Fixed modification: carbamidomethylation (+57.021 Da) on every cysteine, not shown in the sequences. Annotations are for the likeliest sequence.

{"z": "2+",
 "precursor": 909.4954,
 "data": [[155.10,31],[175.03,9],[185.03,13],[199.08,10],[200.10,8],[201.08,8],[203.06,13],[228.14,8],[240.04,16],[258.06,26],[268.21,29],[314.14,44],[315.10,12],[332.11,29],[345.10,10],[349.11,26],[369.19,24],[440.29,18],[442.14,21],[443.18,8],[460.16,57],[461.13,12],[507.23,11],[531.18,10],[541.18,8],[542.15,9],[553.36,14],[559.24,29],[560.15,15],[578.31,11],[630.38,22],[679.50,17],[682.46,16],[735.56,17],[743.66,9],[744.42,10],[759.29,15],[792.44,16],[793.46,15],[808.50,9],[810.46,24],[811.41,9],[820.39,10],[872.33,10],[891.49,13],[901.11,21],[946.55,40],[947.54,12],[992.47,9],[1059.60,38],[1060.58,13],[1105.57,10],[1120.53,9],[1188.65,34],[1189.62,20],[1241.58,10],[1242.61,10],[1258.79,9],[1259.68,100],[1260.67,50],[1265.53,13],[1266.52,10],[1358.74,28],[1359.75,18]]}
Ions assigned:
* 155.10 = y1
* 175.03 = a2
* 185.03 = b2-H2O
* 203.06 = b2
* 268.21 = y2
* 314.14 = b3-H2O
* 332.11 = b3
* 369.19 = y3
* 440.29 = y4
* 442.14 = b4-H2O
* 460.16 = b4
* 461.13 = b4 isotope
* 531.18 = a5
* 541.18 = b5-H2O
* 542.15 = b5-NH3
* 553.36 = y5
* 559.24 = b5
* 630.38 = b6 or y11^2+
* 682.46 = y6
* 759.29 = b7
* 792.44 = y7-H2O
* 808.50 = y14^2+
* 810.46 = y7
* 811.41 = y7 isotope
* 872.33 = b8
* 946.55 = y8
* 947.54 = y8 isotope
* 1059.60 = y9
* 1060.58 = y9 isotope
* 1188.65 = y10
* 1189.62 = y10 isotope
* 1259.68 = y11
* 1260.67 = y11 isotope
* 1265.53 = b11
* 1266.52 = b11 isotope
* 1358.74 = y12
* 1359.75 = y12 isotope
First choice: DSEQVAELK(+8.01)QELATLK(+8.01)
Estimated probability: 99%
Modified residues: a heavy SILAC label on K9 and a heavy SILAC label on K16
Elemental formula: C65[13C]12H132N16[15N]4O29
Cleavages seen: 14 of 15
Protein: General vesicular transport factor p115 (USO1, O60763)
Location: 783-798

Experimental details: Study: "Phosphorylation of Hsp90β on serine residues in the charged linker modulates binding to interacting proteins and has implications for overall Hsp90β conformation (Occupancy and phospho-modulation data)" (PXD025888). The sample analysed here came from Homo sapiens. The experiment used Orbitrap Fusion as its mass spectrometer. Low-resolution MS/MS; allow 0.5 m/z on fragment masses.